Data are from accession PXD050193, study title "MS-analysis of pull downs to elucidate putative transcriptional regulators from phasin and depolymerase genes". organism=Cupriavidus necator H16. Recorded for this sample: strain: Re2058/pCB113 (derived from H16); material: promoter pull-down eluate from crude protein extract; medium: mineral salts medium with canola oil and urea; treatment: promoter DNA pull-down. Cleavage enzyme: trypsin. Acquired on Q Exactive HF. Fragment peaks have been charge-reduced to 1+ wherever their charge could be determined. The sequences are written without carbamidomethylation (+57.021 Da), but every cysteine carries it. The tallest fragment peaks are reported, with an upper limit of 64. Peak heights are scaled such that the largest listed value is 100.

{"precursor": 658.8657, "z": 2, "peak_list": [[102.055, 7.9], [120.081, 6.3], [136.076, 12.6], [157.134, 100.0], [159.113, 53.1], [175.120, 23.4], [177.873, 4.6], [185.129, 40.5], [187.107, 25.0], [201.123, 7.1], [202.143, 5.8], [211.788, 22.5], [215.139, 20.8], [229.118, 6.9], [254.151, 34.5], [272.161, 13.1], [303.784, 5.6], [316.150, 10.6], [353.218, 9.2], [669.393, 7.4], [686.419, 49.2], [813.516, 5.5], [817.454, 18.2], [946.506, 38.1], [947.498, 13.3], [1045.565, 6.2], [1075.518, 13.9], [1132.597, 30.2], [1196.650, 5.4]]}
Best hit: AISVEMPTTLVR
Chance of being right: 0.99
Not ruled out: nothing close
Modifications: none
Molecular formula: C57H101N15O18S
Calculated monoisotopic mass: 1315.7170 Da
Mass error: -0.1 ppm
Intensity explained: 84%
Observed mass: 1315.717 Da
Marked peaks: immonium E (102.055); a2 (157.134); int(SV-CO) (159.113); y1 (175.120); b2 (185.129); int(SV) (187.107); int(IS) (201.123); int(TL) (215.139); int(VE) (229.118); b3-H2O (254.151); b3 (272.161); int(SVE) (316.150); b4-H2O (353.218); y6-NH3 (669.393); y6 (686.419); y7 (817.454); y8 (946.506); y9 (1045.565); y10 (1132.597)